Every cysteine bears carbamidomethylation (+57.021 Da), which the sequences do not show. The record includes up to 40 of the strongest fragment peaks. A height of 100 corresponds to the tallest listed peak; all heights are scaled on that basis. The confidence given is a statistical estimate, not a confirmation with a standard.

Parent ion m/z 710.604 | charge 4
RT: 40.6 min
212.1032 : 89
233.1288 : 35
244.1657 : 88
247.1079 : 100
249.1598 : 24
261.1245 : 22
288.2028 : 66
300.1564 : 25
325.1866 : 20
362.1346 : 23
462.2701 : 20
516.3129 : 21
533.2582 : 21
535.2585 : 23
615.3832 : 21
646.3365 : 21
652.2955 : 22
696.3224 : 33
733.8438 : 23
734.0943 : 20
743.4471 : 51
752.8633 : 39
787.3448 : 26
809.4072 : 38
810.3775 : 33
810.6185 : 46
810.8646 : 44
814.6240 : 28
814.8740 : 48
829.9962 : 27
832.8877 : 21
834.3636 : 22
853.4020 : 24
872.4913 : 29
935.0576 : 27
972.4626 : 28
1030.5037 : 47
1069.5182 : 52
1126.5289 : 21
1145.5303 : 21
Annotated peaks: 288.2028: y_2; 516.3129: y_4; 615.3832: y_5; 743.4471: y_7; 872.4913: y_8; 810.3775: b_14-NH3²⁺; 853.4020: b_15-H2O²⁺
Best hit: [+43.0058]-HNMLGGCPKERAEISMLEGAVLDIR
Probability correct: 0.35

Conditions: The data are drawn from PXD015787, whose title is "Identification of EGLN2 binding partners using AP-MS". This one is from Homo sapiens. GST pull-down from cell lysates; proteins reduced, alkylated and trypsin-digested overnight; peptides desalted and analysed by nanoLC-MS/MS on Easy nLC 1000 coupled to Q Exactive HF. Experimental condition: material: cell lysate GST pull-down; extract: GST affinity purification, tryptic peptides. Protein digestion was performed with trypsin. Dissociation method: HCD.